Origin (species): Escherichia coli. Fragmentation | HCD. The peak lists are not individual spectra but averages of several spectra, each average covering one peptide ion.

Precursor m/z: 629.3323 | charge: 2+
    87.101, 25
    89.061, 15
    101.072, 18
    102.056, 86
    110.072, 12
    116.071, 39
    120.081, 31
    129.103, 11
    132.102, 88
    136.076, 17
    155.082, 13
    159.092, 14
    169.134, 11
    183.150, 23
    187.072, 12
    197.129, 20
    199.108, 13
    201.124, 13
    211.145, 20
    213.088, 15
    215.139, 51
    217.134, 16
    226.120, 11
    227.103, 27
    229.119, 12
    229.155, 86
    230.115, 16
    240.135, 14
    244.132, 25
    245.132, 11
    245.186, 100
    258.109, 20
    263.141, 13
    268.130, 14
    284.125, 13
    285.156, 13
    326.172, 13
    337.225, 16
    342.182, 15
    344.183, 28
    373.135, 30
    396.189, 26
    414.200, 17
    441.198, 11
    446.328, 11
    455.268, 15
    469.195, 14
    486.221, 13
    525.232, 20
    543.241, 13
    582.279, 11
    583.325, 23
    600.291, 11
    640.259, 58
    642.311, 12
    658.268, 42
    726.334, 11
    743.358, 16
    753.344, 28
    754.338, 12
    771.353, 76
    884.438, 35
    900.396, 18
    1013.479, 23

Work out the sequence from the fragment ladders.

Since the precursor at m/z 629.3323 has charge 2+, its neutral mass is 1256.650 Da.

b series, N-terminal end first, starting from the mass of a proton (1.007):
b 187.072: +186.065 = a gap, perhaps W, or A + D, or E + G
b 414.200: +227.128 = a gap, perhaps A + R, or L/I + N, or Q + V
b 543.241: +129.041 = E
b 658.268: +115.027 = D
b 771.353: +113.085 = L/I
b 884.438: +113.085 = L/I
b 1013.479: +129.041 = E
Spacing between the final b ion and MH+ minus water: 226.17 = a gap consistent with L/I + L/I

Reading, N- to C-terminus: [gap 186.065][gap 227.128]EDLLE[gap 226.17] (unresolved stretches are given as masses). L = Leu or Ile.

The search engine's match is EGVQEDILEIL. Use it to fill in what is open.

186.065 = EG (calculated 186.064)
227.128 = VQ (calculated 227.127)
226.17 = IL (calculated 226.168)
Whole peptide: calculated 1256.650 Da, measured 1256.650.

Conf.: firm, 99%
Peak identities: 245.186 y2; 132.102 y1; 102.056 a1; 771.353 b7; 640.259 b6-H2O; 658.268 b6; 884.438 b8; 373.135 int(QED); 753.344 b7-H2O; 396.189 b4-H2O; 1013.479 b9; 258.109 int(QE); 525.232 b5-H2O; 101.072 imm(Q); 414.200 b4; 230.115 int(QE-CO); 743.358 a7; 268.130 b3-H2O; 543.241 b5; 285.156 int(GVQ); 486.221 int(QEDI); 201.124 int(DI-CO); 754.338 b7-H2O isotope; 187.072 b2; 229.119 int(DI)